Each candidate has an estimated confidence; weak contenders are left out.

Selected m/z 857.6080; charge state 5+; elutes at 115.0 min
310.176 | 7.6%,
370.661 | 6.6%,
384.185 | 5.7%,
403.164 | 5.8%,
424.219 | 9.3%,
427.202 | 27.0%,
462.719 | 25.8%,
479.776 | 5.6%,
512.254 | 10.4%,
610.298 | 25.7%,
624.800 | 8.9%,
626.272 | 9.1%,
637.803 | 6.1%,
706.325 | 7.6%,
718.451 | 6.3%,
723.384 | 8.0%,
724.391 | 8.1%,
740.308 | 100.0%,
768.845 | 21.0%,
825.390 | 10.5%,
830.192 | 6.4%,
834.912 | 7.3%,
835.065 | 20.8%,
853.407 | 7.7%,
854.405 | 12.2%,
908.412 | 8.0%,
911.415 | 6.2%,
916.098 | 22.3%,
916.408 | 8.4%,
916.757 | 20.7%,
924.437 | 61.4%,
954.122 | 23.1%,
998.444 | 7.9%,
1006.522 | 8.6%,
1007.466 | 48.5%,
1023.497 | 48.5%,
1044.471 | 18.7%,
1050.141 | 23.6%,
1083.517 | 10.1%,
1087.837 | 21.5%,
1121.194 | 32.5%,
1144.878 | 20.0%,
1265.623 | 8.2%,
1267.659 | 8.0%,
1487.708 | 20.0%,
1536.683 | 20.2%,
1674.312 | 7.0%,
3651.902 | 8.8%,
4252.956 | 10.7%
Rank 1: HTWSNNLAVLEC[Carbamidomethyl]LQDVREPENEISSDC[Carbamidomethyl]NHLLWNYK 0.90
Share of listed intensity explained: 65%
Bonds covered: 17 of 34
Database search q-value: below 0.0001
Source protein: Golgi apparatus protein 1 (Glg1, Q61543)
Position in protein: 125-159
Species: Mus musculus
Precursor neutral mass: 4283.004 Da
Residues whose order the peaks leave open: T2-N5, C12-L13, Q14-D15, V16-E18, P19-E22, S24-L30, Y34-K35
Assigned peaks: {"310.176": "y2+", "424.219": "y3+", "610.298": "y4+", "723.384": "y5+", "1536.683": "y12+", "768.845": "y12++", "825.390": "y13++", "835.065": "y20+++", "916.098": "y22+++", "1050.141": "y25+++", "1087.837": "y26+++", "830.192": "y34^5", "626.272": "b5+", "740.308": "b6+", "370.661": "b6++", "853.407": "b7+", "427.202": "b7++", "924.437": "b8+", "462.719": "b8++", "1023.497": "b9+", "512.254": "b9++", "1265.623": "b11+", "1083.517": "b18++", "916.757": "b23+++", "624.800": "b11-NH3++", "403.164": "internal LEC[Carbamidomethyl]"}

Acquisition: Sample origin: Mus musculus. Conditions of this sample: strain: A20; tumor type: B cell lymphoma; extract: membrane-enriched fraction. The proteins had been digested by trypsin. Which instrument and fragmentation? Q Exactive and HCD.